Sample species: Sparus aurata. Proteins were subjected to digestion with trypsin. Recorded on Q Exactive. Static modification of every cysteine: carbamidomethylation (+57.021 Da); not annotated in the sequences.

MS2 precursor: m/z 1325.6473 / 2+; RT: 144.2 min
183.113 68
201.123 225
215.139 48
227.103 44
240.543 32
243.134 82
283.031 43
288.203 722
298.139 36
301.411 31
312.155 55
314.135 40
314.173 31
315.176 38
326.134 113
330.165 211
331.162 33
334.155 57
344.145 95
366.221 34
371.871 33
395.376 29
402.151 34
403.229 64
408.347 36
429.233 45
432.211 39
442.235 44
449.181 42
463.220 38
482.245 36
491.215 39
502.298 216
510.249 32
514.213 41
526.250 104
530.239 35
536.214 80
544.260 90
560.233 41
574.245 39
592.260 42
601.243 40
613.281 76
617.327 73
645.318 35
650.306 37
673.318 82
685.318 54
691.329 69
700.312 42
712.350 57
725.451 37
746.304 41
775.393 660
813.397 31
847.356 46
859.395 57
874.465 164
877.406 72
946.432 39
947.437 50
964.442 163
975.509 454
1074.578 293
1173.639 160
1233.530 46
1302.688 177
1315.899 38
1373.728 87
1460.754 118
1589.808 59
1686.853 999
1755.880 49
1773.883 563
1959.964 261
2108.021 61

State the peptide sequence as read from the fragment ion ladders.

Converting the precursor at m/z 1325.6473 (2+) to neutral mass gives 2649.280 Da.

Stepping through the y ions from the C-terminus, beginning from water plus a proton (19.018):
y2 288.203: +269.185 = perhaps L/I + R (order unknown)
y3 403.229: +115.026 = D
y4 502.298: +99.069 = V
y5 617.327: +115.029 = D
y7 775.393: +158.066 = perhaps A + S, or G + T (order unknown)
y8 874.465: +99.072 = V
y9 975.509: +101.044 = T
y10 1074.578: +99.069 = V
y11 1173.639: +99.061 = V
y12 1302.688: +129.049 = E
y13 1373.728: +71.040 = A
y14 1460.754: +87.026 = S
y15 1589.808: +129.054 = E
y16 1686.853: +97.045 = P
y17 1773.883: +87.030 = S
y18 1959.964: +186.081 = W
How far from the last y ion to MH+? 690.32 = a stretch of undetermined residues

Beginning at a proton (1.007), read the b ions from the N-terminus:
b2 201.123: +200.116 = perhaps L/I + S, or T + V (order unknown)
b3 330.165: +129.042 = E
b4 429.233: +99.068 = V
b5 544.260: +115.027 = D
b6 691.329: +147.069 = F
b7 877.406: +186.077 = W
b8 964.442: +87.036 = S

These singly charged ions give only part of the sequence: <200.116>EVDFWSPESAEVVTV<158.066>DVD<269.185>.

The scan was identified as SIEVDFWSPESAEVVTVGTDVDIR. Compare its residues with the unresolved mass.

SI accounts for the 200.116 gap (calc. 200.116).
GT accounts for the 158.066 gap (calc. 158.069).
IR accounts for the 269.185 gap (calc. 269.185).
The peptide's calculated mass is 2649.281 Da.

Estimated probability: 99%
Fragment annotation:
288.203,y2
403.229,y3
502.298,y4
617.327,y5
775.393,y7
874.465,y8
975.509,y9
1074.578,y10
1173.639,y11
1302.688,y12
1373.728,y13
1460.754,y14
1589.808,y15
1686.853,y16
1773.883,y17
1959.964,y18
201.123,b2
330.165,b3
429.233,b4
544.260,b5
691.329,b6
877.406,b7
964.442,b8
1755.880,y17-H2O
183.113,b2-H2O
312.155,b3-H2O
526.250,b5-H2O
673.318,b6-H2O
859.395,b7-H2O
946.432,b8-H2O
215.139,internal IE-CO
227.103,internal PE
243.134,internal IE
314.135,internal SPE
326.134,internal EVD-H2O
334.155,internal FW
344.145,internal EVD
449.181,internal DFW
491.215,internal EVDF
514.213,internal PESAE
536.214,internal DFWS
613.281,internal PESAEV